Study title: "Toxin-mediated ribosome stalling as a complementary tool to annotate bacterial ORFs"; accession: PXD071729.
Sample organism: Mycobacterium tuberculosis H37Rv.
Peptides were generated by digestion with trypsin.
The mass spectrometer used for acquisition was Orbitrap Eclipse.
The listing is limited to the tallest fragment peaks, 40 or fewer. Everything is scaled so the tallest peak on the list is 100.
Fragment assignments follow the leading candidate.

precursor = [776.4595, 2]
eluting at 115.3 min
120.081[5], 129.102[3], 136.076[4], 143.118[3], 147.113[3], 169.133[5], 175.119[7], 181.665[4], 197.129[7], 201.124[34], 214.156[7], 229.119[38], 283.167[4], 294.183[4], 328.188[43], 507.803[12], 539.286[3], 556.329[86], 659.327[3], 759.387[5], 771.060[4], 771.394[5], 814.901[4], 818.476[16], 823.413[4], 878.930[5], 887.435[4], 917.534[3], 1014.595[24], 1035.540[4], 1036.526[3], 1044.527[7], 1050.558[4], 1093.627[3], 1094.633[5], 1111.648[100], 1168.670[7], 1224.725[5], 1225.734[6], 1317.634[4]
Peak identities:
175.119 → y1 +R
818.476 → y8
917.534 → y9 +V
1014.595 → y10 +P
507.803 → y10++
1111.648 → y11 +P
556.329 → y11++
1224.725 → y12 +L
229.119 → b2 +DI
328.188 → b3 +V
1093.627 → y11-H2O
1094.633 → y11-NH3
201.124 → a2
169.133 → internal-PV-CO
197.129 → internal-PV
294.183 → internal-PPV
1225.734 → y12 isotope
Peptide: DIVLPPVGTATTLVR
Confidence: 0.99
Formula: C70H122N18O21 | Mass error: +0.8 ppm | Bond coverage: 7 of 14 | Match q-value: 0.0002 | Protein match: Lipase LipV (lipV, L0TC47) | Residues whose order the peaks leave open: D1-I2, G8-V14